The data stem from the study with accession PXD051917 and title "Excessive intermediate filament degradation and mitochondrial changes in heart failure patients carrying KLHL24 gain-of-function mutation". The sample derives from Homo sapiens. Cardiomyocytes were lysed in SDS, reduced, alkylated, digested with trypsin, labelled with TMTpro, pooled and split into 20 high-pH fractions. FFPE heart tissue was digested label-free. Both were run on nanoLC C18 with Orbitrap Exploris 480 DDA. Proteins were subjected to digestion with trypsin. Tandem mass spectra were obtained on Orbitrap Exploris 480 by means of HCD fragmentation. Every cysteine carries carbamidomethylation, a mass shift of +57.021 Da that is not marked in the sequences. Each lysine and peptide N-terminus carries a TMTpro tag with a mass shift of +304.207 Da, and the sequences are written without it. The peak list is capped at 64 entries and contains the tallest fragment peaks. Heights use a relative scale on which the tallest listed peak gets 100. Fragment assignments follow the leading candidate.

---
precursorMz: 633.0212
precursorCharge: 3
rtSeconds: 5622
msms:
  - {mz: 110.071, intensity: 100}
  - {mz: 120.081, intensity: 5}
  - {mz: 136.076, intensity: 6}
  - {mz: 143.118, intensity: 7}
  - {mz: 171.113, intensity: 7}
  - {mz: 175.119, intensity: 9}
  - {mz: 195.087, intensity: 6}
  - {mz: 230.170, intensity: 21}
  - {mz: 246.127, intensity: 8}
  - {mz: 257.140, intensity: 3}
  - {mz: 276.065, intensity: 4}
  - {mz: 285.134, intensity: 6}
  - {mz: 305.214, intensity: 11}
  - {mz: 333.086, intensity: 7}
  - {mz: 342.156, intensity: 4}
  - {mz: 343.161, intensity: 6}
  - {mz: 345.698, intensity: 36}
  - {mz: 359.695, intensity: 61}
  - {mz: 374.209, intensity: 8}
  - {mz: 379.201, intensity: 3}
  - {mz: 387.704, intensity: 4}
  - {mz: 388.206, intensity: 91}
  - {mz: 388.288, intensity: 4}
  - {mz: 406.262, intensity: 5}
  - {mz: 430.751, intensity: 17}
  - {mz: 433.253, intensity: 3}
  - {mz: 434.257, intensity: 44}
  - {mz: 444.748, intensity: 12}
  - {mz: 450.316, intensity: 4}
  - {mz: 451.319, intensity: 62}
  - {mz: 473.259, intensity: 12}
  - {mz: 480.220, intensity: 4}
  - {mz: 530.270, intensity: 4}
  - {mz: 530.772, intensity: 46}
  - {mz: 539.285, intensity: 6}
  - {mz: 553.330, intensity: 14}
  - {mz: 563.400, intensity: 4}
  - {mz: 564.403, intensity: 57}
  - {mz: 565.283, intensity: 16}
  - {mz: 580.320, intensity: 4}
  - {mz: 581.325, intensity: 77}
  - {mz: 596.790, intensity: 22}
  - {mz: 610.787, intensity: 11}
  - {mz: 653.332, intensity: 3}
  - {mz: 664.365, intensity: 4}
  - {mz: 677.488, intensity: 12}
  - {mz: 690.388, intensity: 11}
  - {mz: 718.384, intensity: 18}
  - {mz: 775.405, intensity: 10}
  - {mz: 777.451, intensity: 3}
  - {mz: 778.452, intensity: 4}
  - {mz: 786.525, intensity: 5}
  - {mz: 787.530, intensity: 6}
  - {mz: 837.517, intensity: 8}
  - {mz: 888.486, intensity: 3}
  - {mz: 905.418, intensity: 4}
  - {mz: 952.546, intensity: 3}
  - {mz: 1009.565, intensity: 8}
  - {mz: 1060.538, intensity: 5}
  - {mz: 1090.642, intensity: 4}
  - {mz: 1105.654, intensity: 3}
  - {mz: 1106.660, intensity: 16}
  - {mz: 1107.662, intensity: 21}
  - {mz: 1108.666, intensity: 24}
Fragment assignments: 451.319 -> y(1) +K, 564.403 -> y(2) +I, 677.488 -> y(3) +I, 837.517 -> y(4) +C, 952.546 -> y(5) +D, 1009.565 -> y(6) +G, 434.257 -> b(1) +E, 581.325 -> b(2) +F, 718.384 -> b(3) +H, 359.695 -> b(3)^2+, 775.405 -> b(4) +G, 388.206 -> b(4)^2+, 888.486 -> b(5) +L, 444.748 -> b(5)^2+, 473.259 -> b(6)^2+ +G, 1060.538 -> b(7) +D, 530.772 -> b(7)^2+, 610.787 -> b(8)^2+ +C, 379.201 -> b(4)-18^2+, 406.262 -> a(1), 553.330 -> a(2), 690.388 -> a(3), 143.118 -> int(GL-28), 171.113 -> int(GL), 195.087 -> int(HG), 257.140 -> int(FH-28), 276.065 -> int(DC), 285.134 -> int(FH), 333.086 -> int(GDC), 342.156 -> int(FHG), 343.161 -> int(GLGD), 110.071 -> H immonium, 120.081 -> F immonium, 305.214 -> intact tag
Putative peptide: EFHGLGDCIIK (prob. 0.99)
PTMs: only the fixed ones | Molecular formula: C73[13C]14H139N17[15N]4O23S | Calculated monoisotopic mass: 1896.0424 Da | Mass error: -0.4 ppm | Matched intensity: 73% | Cleavages seen: 10 of 10 | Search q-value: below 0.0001 | Precursor neutral mass: 1896.042 Da